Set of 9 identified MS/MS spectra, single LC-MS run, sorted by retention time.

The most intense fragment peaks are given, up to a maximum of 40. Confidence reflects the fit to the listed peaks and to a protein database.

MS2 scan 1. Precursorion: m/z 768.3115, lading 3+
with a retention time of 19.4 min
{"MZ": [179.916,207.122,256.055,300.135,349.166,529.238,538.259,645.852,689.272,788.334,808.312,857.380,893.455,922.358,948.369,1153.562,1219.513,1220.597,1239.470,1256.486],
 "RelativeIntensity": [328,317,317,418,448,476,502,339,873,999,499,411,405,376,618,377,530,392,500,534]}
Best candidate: REDQC[+57.0215]VC[+57.0215]VGNYNDDNMGEK (probable, 90%)
Calculated mass: 2301.9049 Da; Precursor mass error: +3.4 ppm; Measured neutral mass: 2301.913 Da
Ions assigned:
| m/z | ion |
|---|---|
| 808.312 | y7 |
| 922.358 | y8 |
| 1256.486 | y11 |
| 529.238 | b4 |
| 689.272 | b5 |
| 788.334 | b6 |
| 948.369 | b7 |
| 1239.470 | y11-17 |

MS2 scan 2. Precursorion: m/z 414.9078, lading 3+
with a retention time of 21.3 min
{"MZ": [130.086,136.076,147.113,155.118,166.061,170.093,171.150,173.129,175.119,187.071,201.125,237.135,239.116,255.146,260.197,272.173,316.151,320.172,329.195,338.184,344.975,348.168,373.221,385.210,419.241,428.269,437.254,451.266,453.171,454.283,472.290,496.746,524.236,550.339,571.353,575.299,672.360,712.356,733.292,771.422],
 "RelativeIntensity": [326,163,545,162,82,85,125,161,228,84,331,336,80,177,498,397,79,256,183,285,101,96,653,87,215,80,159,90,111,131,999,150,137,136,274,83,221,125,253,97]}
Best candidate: VKDISEVVTPR (confident, 99%)
Calculated mass: 1241.6980 Da; Precursor mass error: +2.9 ppm; Measured neutral mass: 1241.702 Da
Ions assigned:
| m/z | ion |
|---|---|
| 175.119 | y1 |
| 272.173 | y2 |
| 373.221 | y3 |
| 472.290 | y4 |
| 571.353 | y5 |
| 672.360 | b6 |
| 771.422 | b7 |
| 255.146 | y2-17 |
| 454.283 | y4-18 |
| 316.151 | int. DIS |

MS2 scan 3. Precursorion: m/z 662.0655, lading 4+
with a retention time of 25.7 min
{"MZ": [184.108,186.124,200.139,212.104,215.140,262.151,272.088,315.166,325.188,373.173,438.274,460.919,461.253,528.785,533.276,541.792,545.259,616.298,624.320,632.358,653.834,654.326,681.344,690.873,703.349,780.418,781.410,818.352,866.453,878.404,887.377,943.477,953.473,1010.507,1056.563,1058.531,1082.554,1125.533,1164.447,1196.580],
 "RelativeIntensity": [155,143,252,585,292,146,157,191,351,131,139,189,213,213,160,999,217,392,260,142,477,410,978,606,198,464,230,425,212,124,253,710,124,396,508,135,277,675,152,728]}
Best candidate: KDETAASDC[+57.0215]ADTPNILYVGPHQSR (confident, 99%)
Calculated mass: 2644.2187 Da; Precursor mass error: +5.3 ppm; Measured neutral mass: 2644.233 Da
Ions assigned:
| m/z | ion |
|---|---|
| 262.151 | y2 |
| 624.320 | y5 |
| 681.344 | y6 |
| 780.418 | y7 |
| 943.477 | y8 |
| 315.166 | y8^3 |
| 1056.563 | y9 |
| 528.785 | y9^2 |
| 690.873 | y12^2 |
| 460.919 | y12^3 |
| 373.173 | b3 |
| 545.259 | b5 |
| 616.298 | b6 |
| 818.352 | b8 |
| 1164.447 | b11 |
| 184.108 | int. PN-28 |
| 212.104 | int. PN |
| 325.188 | int. PNI |
| 438.274 | int. PNIL |
| 461.253 | y12^3+i |
Looks chimeric with: KADGSYAAWLSR [z=2] - b2 200.139, y5 632.358, y7 866.453, y9 1010.507, y10 1125.533, y11 1196.580

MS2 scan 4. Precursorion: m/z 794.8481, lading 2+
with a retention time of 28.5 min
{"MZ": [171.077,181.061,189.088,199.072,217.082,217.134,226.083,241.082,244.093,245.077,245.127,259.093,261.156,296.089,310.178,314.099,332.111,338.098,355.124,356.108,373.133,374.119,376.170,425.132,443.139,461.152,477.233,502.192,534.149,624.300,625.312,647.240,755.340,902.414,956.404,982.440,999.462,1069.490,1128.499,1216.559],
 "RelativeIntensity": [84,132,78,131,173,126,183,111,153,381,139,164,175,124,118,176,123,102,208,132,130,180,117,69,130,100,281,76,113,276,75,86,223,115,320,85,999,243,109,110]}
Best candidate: ENEFLC[+57.0215]DEEIYK (probable, 90%)
Calculated mass: 1587.6763 Da; Precursor mass error: +3.4 ppm; Measured neutral mass: 1587.682 Da
Ions assigned:
| m/z | ion |
|---|---|
| 310.178 | y2 |
| 956.404 | y7 |
| 1069.490 | y8 |
| 1216.559 | y9 |
| 244.093 | b2 |
| 373.133 | b3 |
| 226.083 | b2-18 |
| 355.124 | b3-18 |
| 356.108 | b3-17 |
| 502.192 | b4-18 |
| 374.119 | int. DEE |
| 534.149 | int. C[+57.0215]DEE |
Looks chimeric with: ESDEEPFMFSENK [z=2] - b2 217.082, y2 261.156, b3 332.111, b4 461.152, y4 477.233, y5 624.300, y6 755.340, y7 902.414, y8 999.462, y9 1128.499

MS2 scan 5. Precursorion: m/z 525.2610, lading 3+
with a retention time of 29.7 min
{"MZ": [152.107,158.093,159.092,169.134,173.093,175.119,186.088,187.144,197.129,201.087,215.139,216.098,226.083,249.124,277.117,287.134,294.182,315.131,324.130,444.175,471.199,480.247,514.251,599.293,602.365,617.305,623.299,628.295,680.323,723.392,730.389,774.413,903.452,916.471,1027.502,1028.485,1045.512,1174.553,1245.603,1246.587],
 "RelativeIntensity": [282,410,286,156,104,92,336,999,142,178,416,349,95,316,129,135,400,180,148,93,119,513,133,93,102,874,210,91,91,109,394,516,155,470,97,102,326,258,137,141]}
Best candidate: LTNAEEWIHGEFK (confident, 99%)
Calculated mass: 1572.7573 Da; Precursor mass error: +2.5 ppm; Measured neutral mass: 1572.761 Da
Ions assigned:
| m/z | ion |
|---|---|
| 294.182 | y2 |
| 480.247 | y4 |
| 617.305 | y5 |
| 730.389 | y6 |
| 916.471 | y7 |
| 1045.512 | y8 |
| 1174.553 | y9 |
| 1245.603 | y10 |
| 623.299 | y10^2 |
| 680.323 | y11^2 |
| 215.139 | b2 |
| 599.293 | y5-18 |
| 1027.502 | y8-18 |
| 1028.485 | y8-17 |
| 514.251 | y8-18^2 |
| 197.129 | b2-18 |
| 187.144 | a2 |
| 158.093 | int. NA-28 |
| 173.093 | int. AE-28 |
| 186.088 | int. NA |
| 201.087 | int. AE |
| 216.098 | int. TN |
| 249.124 | int. EF-28 |
| 277.117 | int. EF |
| 287.134 | int. TNA |
| 315.131 | int. NAE |
| 324.130 | int. HGE |
| 444.175 | int. NAEE |
| 471.199 | int. HGEF |
| 159.092 | imm. W |

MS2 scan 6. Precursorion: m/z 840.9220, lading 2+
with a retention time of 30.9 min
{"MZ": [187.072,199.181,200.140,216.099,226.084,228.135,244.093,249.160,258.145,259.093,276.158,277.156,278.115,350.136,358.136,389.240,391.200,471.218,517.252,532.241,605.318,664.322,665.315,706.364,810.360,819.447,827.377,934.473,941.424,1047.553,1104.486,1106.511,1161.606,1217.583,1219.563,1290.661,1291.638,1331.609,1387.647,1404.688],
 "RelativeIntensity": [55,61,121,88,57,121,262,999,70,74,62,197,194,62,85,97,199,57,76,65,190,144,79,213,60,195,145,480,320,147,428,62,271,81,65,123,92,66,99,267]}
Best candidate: YINENIDLTSELEK (confident, 99%)
Calculated mass: 1679.8254 Da; Precursor mass error: +2.4 ppm; Measured neutral mass: 1679.829 Da
Ions assigned:
| m/z | ion |
|---|---|
| 276.158 | y2 |
| 389.240 | y3 |
| 605.318 | y5 |
| 706.364 | y6 |
| 819.447 | y7 |
| 934.473 | y8 |
| 1047.553 | y9 |
| 1161.606 | y10 |
| 1290.661 | y11 |
| 1404.688 | y12 |
| 277.156 | b2 |
| 391.200 | b3 |
| 258.145 | y2-18 |
| 249.160 | a2 |
| 200.140 | int. IN-28 |
| 216.099 | int. NE-28 |
| 226.084 | int. NE-18 |
| 228.135 | int. IN |
| 244.093 | int. NE |
| 358.136 | int. NEN |
| 471.218 | int. INEN |
Looks chimeric with: GEYNLYNYFNNNR [z=2] - b2 187.072, b3 350.136, y4 517.252, y5 664.322, y6 827.377, y7 941.424, y8 1104.486, y10 1331.609

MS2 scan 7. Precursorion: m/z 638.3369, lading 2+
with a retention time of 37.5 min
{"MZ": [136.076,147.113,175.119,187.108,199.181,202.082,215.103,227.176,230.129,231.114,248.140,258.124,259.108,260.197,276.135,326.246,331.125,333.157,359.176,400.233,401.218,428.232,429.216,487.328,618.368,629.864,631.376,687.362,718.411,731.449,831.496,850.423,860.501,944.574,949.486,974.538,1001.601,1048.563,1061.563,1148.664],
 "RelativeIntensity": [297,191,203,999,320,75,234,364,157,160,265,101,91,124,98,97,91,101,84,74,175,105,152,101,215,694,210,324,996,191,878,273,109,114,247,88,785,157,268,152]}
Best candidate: DVSNEIMNIIK (confident, 99%)
Calculated mass: 1274.6540 Da; Precursor mass error: +4.1 ppm; Measured neutral mass: 1274.659 Da
Ions assigned:
| m/z | ion |
|---|---|
| 147.113 | y1 |
| 260.197 | y2 |
| 487.328 | y4 |
| 618.368 | y5 |
| 731.449 | y6 |
| 860.501 | y7 |
| 974.538 | y8 |
| 1061.563 | y9 |
| 215.103 | b2 |
| 187.108 | a2 |
| 331.125 | int. SNE |
| 359.176 | int. IMN |

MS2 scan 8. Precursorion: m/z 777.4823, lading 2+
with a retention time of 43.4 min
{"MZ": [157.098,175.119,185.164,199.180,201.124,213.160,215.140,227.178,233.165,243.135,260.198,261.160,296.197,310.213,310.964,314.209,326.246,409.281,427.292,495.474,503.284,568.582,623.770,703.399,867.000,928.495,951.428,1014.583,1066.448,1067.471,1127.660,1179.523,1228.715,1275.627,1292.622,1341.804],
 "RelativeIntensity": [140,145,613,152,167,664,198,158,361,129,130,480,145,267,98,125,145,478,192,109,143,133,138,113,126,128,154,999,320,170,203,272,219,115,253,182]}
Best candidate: VILTLPTLSLINEK (probable, 90%)
Calculated mass: 1552.9440 Da; Precursor mass error: +3.9 ppm; Measured neutral mass: 1552.950 Da
Ions assigned:
| m/z | ion |
|---|---|
| 503.284 | y4 |
| 703.399 | y6 |
| 1014.583 | y9 |
| 1127.660 | y10 |
| 1228.715 | y11 |
| 1341.804 | y12 |
| 213.160 | b2 |
| 326.246 | b3 |
| 427.292 | b4 |
| 409.281 | b4-18 |
| 185.164 | a2 |
| 201.124 | int. LS |
| 215.140 | int. LT |
| 296.197 | int. LSL-18 |
| 314.209 | int. LSL |

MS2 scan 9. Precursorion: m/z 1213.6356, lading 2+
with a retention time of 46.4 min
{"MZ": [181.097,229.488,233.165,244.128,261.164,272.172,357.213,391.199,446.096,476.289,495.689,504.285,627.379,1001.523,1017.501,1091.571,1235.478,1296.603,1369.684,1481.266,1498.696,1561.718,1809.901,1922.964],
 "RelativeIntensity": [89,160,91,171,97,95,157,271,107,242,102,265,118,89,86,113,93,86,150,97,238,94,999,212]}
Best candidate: FISGVIPTIEYDFTTDIEIPR (probable, 90%)
Calculated mass: 2425.2417 Da; Precursor mass error: +6.2 ppm; Measured neutral mass: 2425.257 Da
Ions assigned:
| m/z | ion |
|---|---|
| 272.172 | y2 |
| 627.379 | y5 |
| 1091.571 | y9 |
| 1369.684 | y11 |
| 1498.696 | y12 |
| 1809.901 | y15 |
| 1922.964 | y16 |
| 261.164 | b2 |
| 504.285 | b5 |
| 233.165 | a2 |
| 476.289 | a5 |
| 244.128 | int. SGV |
| 357.213 | int. ISGV |

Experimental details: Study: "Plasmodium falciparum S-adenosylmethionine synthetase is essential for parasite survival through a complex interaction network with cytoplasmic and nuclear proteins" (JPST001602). The proteins underwent trypsin digestion. The peptide ions were fragmented by HCD.